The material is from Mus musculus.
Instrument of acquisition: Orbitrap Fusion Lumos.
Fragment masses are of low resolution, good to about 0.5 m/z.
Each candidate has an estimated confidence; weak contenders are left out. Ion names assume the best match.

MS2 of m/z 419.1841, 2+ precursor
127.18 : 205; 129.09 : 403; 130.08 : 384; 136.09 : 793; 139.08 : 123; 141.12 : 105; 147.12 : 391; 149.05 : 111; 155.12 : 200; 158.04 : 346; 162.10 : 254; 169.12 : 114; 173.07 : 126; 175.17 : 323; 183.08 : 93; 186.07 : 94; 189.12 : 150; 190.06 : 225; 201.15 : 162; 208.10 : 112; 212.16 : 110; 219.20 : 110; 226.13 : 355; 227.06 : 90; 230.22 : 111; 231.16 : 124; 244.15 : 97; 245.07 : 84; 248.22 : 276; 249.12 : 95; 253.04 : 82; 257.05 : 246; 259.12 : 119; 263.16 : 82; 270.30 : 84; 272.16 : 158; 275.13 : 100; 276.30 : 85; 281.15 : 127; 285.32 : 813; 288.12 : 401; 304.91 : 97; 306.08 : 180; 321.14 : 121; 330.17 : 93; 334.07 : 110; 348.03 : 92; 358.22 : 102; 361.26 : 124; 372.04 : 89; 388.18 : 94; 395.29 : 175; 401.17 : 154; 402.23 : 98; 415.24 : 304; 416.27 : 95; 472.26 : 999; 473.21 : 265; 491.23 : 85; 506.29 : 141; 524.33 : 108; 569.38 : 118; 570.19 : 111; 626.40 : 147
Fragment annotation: 175.17 [y1], 244.15 [y2-H3PO4], 358.22 [y4-H3PO4], 415.24 [y5-H3PO4], 472.26 [y6-H3PO4], 569.38 [y7-H3PO4], 626.40 [y8-H3PO4], 416.27 [y5-H3PO4 iso1], 473.21 [y6-H3PO4 iso1]
Peptide: LGPGGGGS[Phospho]R, 0.99
PTMs: phosphorylation on S8
Monoisotopic mass: 836.3542 Da
Error: -0.6 ppm
Bond coverage: 1 of 8
From protein: Transmembrane protein 11, mitochondrial (Tmem11, Q8BK08)
Position in protein: 9-17
Order not fixed by the main ion series: L1-S8